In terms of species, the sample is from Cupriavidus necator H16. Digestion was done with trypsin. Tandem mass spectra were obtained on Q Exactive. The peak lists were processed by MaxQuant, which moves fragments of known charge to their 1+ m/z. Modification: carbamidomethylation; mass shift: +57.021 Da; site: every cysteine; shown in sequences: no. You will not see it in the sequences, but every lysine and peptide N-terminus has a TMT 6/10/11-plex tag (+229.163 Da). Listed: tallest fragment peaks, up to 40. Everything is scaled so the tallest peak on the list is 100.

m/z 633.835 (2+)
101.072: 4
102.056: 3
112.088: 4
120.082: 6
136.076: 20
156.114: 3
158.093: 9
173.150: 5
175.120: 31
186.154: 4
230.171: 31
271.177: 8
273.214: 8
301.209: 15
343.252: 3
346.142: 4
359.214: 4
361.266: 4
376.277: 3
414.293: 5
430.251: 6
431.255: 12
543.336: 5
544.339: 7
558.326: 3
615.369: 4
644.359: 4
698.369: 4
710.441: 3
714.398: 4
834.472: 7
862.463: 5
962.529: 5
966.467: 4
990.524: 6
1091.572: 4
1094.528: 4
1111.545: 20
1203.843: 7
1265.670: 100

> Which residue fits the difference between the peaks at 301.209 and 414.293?
The residue matching the gap of 113.084 is leucine or isoleucine (L/I), residue mass 113.084.

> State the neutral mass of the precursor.
1265.655 Da, obtained as 2 × (m/z − 1.00728).

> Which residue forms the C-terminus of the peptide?
Arginine (R)

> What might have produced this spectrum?
ALENGQSYR (near certain, 99%)

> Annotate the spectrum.
* 175.120 = y1
* 966.467 = y8
* 301.209 = b1
* 414.293 = b2
* 543.336 = b3
* 714.398 = b5
* 158.093 = y1-NH3
* 273.214 = a1
* 101.072 = Q immonium
* 102.056 = E immonium
* 112.088 = R-NH3 immonium
* 136.076 = Y immonium
* 230.171 = intact tag

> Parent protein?
LysM peptidoglycan-binding domain-containing protein (E6A55_12175, A0AAE6DGR4), residues 72 to 80; the same sequence is also encoded elsewhere (other genes: 1).

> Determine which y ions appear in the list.
y1 and y8.

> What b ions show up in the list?
b1, b2, b3 and b5.